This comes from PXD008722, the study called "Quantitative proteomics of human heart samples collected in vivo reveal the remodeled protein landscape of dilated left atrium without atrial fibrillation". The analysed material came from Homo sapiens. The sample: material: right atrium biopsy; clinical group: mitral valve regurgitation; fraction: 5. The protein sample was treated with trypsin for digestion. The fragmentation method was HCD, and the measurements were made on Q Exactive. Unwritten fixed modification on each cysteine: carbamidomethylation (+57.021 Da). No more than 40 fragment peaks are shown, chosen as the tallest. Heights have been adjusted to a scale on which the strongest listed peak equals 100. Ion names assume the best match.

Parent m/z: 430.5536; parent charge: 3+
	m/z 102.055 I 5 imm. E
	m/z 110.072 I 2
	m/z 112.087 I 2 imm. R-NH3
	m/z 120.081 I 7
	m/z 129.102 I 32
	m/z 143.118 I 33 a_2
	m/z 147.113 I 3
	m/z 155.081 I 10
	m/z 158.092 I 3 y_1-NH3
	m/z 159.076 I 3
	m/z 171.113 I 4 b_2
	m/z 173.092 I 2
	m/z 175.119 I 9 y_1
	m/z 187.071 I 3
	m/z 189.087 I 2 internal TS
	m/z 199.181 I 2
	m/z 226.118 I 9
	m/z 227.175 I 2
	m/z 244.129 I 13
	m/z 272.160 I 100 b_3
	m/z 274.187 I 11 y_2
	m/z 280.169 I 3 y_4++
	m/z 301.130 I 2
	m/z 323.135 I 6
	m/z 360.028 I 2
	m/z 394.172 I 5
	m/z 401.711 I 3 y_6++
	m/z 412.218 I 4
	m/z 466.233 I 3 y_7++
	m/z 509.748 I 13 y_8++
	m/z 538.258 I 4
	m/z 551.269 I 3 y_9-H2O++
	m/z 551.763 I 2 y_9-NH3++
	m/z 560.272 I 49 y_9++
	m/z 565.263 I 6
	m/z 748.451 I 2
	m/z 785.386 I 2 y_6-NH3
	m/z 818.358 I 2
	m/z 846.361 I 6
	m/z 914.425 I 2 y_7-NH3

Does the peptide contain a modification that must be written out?
Nope.

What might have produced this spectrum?
GITSENEREVR
Confidence: 99%